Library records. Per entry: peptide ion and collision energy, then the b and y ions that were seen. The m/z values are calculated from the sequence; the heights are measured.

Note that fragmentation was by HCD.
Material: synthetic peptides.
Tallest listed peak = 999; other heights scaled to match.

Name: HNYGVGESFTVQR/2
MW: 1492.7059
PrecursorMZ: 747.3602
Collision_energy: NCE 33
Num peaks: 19
175.119 175 y1
252.109 827 b2
303.178 39 y2
402.246 25 y3
415.172 119 b3
472.194 84 b4
503.294 49 y4
571.262 101 b5
650.362 45 y5
737.394 261 y6
757.326 17 b7
866.437 73 y7
923.458 638 y8
1022.527 183 y9
1079.548 751 y10
1092.474 19 b10
1191.543 15 b11
1242.611 999 y11
1356.654 746 y12

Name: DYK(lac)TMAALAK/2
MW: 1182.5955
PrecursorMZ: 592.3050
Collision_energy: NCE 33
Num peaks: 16
147.113 329 y1
218.150 427 y2
279.098 80 b2
331.234 180 y3
402.271 149 y4
453.260 140 y8++
473.308 233 y5
479.214 350 b3
519.252 28 b9++
534.792 25 y9++
580.261 19 b4
604.349 344 y6
705.396 999 y7
711.302 20 b5
905.512 476 y8
1037.497 18 b9

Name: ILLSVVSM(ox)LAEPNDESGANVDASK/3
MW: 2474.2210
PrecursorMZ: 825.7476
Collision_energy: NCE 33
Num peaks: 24
147.113 286 y1
227.175 715 b2
234.145 248 y2
305.182 286 y3
340.259 71 b3
381.193 263 y8++
420.209 563 y4
427.292 124 b4
519.277 143 y5
526.360 142 b5
625.428 90 b6
633.320 399 y6
652.292 700 y13++
704.357 220 y7
761.379 624 y8
848.411 952 y9
859.496 129 b8
977.453 316 y10
1043.617 88 b10
1092.480 526 y11
1206.523 270 y12
1303.576 999 y13
1432.619 162 y14
1503.656 105 y15